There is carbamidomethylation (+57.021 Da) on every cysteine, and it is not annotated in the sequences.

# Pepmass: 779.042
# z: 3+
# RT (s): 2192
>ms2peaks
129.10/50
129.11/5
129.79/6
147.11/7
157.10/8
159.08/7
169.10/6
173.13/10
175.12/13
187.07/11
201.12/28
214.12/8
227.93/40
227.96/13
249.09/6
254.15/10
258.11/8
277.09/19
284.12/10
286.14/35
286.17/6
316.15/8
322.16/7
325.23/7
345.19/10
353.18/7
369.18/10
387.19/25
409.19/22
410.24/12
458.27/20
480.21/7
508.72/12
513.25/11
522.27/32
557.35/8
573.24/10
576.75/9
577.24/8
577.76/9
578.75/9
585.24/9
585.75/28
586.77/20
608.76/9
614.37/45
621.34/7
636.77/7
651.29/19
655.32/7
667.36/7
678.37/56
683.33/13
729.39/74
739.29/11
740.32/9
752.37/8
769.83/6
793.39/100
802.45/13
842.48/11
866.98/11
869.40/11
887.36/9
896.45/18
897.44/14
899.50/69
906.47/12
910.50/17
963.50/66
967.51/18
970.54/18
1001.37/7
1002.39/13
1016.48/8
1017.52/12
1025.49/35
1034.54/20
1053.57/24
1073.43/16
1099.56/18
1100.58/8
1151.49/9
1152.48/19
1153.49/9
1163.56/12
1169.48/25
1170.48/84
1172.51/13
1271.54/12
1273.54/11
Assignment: GVGPVKENDEM(ox)EAGIDGVISM(ox)R
Certainty: 90%
Modified residues: oxidation on M11 and oxidation on M21; Chemical formula: C95H159N27O37S2; Calculated mass: 2334.0832 Da; Intensity explained: 53%; Backbone bonds with an ion: 16 of 21; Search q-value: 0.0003; Protein's organism: Heterocephalus glaber
Peaks accounted for:
129.10 → a2
157.10 → b2
175.12 → y1
214.12 → b3
254.15 → internal VGP
258.11 → internal EAG
286.14 → internal GID
322.16 → y2
325.23 → internal PVK
345.19 → y3-CH4SO
409.19 → y3
410.24 → b5
458.27 → y4-CH4SO
513.25 → b10²⁺
522.27 → y4
577.76 → b11-H2O²⁺
586.77 → b11²⁺
614.37 → y6-CH4SO
621.34 → y5
651.29 → b12²⁺
678.37 → y6
729.39 → y7-CH4SO
793.39 → y7
842.48 → y8-CH4SO
896.45 → b9
899.50 → y9-CH4SO
906.47 → y8
963.50 → y9
970.54 → y10-CH4SO
1017.52 → y10-NH3
1025.49 → b10
1034.54 → y10
1163.56 → y11
1172.51 → b11

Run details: Species listed for the study: Mus musculus and Heterocephalus glaber. Recorded for this sample: extract: in-gel tryptic digest. The enzyme used for digestion was trypsin. Instrument used: Orbitrap Exploris 480. Fragmentation used: HCD.